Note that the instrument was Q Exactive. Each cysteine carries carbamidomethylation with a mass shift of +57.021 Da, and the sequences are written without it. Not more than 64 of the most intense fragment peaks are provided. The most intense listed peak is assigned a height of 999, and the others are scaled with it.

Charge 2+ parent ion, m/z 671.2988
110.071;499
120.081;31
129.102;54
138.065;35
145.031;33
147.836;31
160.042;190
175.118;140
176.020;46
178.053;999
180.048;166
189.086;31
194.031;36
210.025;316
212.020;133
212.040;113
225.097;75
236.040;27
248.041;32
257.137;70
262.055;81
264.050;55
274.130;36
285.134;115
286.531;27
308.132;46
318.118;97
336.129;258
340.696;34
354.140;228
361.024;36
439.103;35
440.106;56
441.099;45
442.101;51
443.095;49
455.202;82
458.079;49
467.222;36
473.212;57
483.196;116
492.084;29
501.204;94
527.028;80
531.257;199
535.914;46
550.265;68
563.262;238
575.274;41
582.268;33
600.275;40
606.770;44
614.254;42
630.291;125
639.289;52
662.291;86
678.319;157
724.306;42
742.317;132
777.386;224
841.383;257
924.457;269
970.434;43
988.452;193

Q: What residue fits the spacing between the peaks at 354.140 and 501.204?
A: Gap 147.064: phenylalanine (F), residue mass 147.068.

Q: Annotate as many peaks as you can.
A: 175.12: y1 | 467.22: y3 | 614.25: y4 | 742.32: y5 | 841.38: y6 | 988.45: y7 | 563.26: y8²⁺ | 606.77: y9²⁺ | 354.14: b3 | 501.20: b4 | 600.28: b5 | 550.27: y4-CH4SO | 678.32: y5-CH4SO | 724.31: y5-H2O | 777.39: y6-CH4SO | 924.46: y7-CH4SO | 970.43: y7-H2O | 531.26: y8-CH4SO²⁺ | 336.13: b3-H2O | 483.20: b4-H2O | 582.27: b5-H2O | 189.09: a2 | 473.21: a4 | 639.29: prec-CH4SO²⁺ | 662.29: prec-H2O²⁺ | 110.07: H immonium | 120.08: F immonium

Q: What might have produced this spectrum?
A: {"ESHFVQM(+15.99)YER": "99%"}

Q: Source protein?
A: Transcription termination factor MTERF9, chloroplastic (MTERF9, Q9FM80), residues 198 to 207.

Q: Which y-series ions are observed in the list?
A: y1, y3, y4, y5, y6, y7, y8 and y9.